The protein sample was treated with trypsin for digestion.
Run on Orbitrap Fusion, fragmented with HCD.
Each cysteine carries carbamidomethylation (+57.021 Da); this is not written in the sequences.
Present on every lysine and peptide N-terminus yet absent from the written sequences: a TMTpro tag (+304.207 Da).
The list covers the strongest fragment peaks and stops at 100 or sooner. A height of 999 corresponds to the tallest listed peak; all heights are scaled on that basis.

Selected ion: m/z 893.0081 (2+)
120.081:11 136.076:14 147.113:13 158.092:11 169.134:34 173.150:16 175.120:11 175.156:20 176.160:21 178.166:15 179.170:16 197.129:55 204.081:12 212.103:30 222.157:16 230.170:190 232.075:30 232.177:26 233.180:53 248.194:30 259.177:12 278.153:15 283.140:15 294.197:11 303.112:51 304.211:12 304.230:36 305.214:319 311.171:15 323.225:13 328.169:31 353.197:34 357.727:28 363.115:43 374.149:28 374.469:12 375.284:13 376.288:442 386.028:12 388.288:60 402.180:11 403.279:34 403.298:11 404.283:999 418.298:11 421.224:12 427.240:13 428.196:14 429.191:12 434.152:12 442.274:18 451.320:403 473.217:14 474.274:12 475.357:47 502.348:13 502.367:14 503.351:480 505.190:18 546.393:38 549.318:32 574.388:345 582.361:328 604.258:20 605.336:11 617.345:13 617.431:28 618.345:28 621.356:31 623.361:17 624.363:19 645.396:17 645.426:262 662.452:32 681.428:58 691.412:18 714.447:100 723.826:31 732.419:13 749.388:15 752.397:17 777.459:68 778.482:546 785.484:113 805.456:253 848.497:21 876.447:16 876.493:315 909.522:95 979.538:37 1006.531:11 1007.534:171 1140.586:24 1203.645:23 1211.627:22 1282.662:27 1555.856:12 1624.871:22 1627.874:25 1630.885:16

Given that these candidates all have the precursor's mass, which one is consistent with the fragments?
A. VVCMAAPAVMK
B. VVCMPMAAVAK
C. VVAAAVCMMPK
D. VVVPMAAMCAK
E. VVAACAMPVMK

E
Ion types: b and y; matched: 7 for A, 4 for B, 8 for C, 4 for D and 16 for E.

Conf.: very high
Annotation: 451.32 y1 | 582.36 y2 | 681.43 y3 | 778.48 y4 | 909.52 y5 | 1140.59 y7 | 1211.63 y8 | 1282.66 y9 | 404.28 b1 | 503.35 b2 | 574.39 b3 | 645.43 b4 | 805.46 b5 | 876.49 b6 | 1007.53 b7 | 1203.65 b9 | 376.29 a1 | 475.36 a2 | 546.39 a3 | 617.43 a4 | 777.46 a5 | 848.50 a6 | 979.54 a7 | 169.13 internal PV-CO | 197.13 internal PV | 204.08 internal AC-CO | 232.08 internal AC | 303.11 internal AAC | 328.17 internal MPV | 363.12 internal CAM | 374.15 internal AACA | 402.18 internal VAAC | 434.15 internal ACAM | 305.21 tag ion